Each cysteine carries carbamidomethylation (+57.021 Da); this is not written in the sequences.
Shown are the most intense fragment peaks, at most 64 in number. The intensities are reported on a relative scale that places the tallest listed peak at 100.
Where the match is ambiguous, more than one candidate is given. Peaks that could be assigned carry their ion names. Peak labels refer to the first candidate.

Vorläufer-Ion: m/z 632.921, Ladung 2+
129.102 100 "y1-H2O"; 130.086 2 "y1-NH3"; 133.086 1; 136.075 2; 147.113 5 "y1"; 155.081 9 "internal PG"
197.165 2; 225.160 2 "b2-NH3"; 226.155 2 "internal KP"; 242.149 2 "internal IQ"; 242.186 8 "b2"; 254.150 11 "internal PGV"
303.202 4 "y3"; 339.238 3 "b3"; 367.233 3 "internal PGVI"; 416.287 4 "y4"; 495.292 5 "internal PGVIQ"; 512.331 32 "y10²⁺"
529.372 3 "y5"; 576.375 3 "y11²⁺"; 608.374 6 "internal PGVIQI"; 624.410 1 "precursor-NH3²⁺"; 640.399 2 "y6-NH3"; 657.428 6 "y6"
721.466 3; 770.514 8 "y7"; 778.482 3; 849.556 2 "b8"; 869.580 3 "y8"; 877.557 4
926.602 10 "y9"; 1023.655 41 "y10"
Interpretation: LKPGVIQILGVK (0.99)
Modified residues: none | Molecular formula: C60H109N15O14 | Calculated monoisotopic mass: 1263.8278 Da | Intensity explained: 95% | Cleavages seen: 10 of 11 | Neutral mass: 1263.827 Da

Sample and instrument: The digest was prepared with trypsin. Instrument: Q Exactive HF.